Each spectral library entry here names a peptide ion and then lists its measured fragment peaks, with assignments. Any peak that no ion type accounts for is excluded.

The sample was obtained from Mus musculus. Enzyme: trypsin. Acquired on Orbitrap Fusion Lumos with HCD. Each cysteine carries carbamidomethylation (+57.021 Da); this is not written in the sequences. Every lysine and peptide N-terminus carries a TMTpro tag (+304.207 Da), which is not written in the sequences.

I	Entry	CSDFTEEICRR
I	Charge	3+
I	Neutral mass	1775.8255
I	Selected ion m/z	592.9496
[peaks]
112.0869:8 [immonium R-NH3]
120.0809:39 [immonium F]
175.1190:51 [y1]
302.6712:13 [y4^2]
305.2145:21 [intact tag]
367.1923:28 [y5^2]
465.2460:11 [b1]
474.2237:20 [y3-NH3]
555.7723:100 [y8^2]
586.9459:8 [prec-H2O^3]
587.3119:16 [y4-NH3]
667.3049:74 [b3]
716.3511:23 [y5-NH3]
814.3705:15 [b4]
845.3973:22 [y6-NH3]
946.4426:22 [y7-NH3]
1093.5049:12 [y8-NH3]
1295.5615:9 [y10-NH3]
Chance of being right: 99%